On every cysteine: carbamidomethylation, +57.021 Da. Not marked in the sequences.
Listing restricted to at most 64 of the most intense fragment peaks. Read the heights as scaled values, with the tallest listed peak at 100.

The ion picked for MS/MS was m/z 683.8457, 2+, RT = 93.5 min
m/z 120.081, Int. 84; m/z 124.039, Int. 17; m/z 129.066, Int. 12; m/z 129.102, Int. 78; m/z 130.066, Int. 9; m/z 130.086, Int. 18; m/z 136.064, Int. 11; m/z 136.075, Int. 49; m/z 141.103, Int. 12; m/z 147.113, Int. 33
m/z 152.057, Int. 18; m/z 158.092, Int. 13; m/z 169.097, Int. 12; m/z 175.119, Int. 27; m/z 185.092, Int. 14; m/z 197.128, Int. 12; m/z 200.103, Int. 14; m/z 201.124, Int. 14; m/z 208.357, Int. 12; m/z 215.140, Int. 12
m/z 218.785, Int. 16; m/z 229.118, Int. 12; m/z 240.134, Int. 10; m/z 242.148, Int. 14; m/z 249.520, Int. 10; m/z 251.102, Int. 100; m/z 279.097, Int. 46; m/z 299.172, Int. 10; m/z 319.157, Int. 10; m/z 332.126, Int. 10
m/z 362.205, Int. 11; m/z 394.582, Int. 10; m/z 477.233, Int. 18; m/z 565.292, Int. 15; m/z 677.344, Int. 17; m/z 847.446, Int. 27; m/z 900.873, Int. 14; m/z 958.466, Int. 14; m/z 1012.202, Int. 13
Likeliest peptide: DYLQGLSLDSQK 0.99
Modified residues: none
Elemental formula: C59H95N15O22
Monoisotopic mass: 1365.6776 Da
From protein: D-serine dehydratase (dsdA, B4EUC4)
Location: 404-415
Order not shown by the fragments: D1-Y2, L3-Q4, G5-L6, S7-L8, S10-Q11
Matched peaks:
129.102	y1-H2O
130.086	y1-NH3
136.075	immonium Y
147.113	y1
251.102	a2
279.097	b2
299.172	LQG internal
362.205	y3
477.233	y4
677.344	y6
847.446	y8
958.466	y9-NH3

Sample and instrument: The study's record names Candida albicans and Proteus mirabilis HI4320. Proteins were subjected to digestion with trypsin. MS/MS acquired on Q Exactive HF.